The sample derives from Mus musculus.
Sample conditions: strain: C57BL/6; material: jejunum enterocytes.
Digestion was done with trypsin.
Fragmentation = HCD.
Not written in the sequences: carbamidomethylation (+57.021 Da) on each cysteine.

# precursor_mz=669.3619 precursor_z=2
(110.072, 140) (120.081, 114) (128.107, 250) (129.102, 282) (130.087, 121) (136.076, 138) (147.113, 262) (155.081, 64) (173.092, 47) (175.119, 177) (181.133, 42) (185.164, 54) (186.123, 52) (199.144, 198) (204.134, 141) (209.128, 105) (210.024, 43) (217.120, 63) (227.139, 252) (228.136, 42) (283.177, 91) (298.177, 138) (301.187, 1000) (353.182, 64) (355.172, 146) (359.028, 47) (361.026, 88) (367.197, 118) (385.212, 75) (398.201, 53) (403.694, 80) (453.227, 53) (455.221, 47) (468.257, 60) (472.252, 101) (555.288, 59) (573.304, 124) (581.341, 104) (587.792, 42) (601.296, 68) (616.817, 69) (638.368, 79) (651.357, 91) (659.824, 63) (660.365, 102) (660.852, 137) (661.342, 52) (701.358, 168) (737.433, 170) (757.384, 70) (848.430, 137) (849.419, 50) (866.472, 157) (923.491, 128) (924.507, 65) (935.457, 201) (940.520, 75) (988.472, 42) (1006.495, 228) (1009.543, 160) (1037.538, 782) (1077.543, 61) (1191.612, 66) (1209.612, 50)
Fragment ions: 301.187 -> y3; 1037.538 -> b10; 129.102 -> y1-H2O; 147.113 -> y1; 737.433 -> b7; 1009.543 -> a10; 866.472 -> b8; 355.172 -> b3; 204.134 -> y2; 660.852 -> prec-NH3 2+; 923.491 -> b9; 130.087 -> y1-NH3; 581.341 -> b5; 472.252 -> y5; 283.177 -> y3-H2O; 638.368 -> b6; 757.384 -> y8; 601.296 -> y6; 1191.612 -> b12; 155.081 -> internal-PG; 468.257 -> b4; 398.201 -> y4-NH3; 186.123 -> y2-H2O; 455.221 -> y5-NH3; 587.792 -> b12-NH3 2+
Assignment: (+26)-RGDIIGVEGNPGK
Confidence in the match: 75%
Measured neutral mass: 1336.709 Da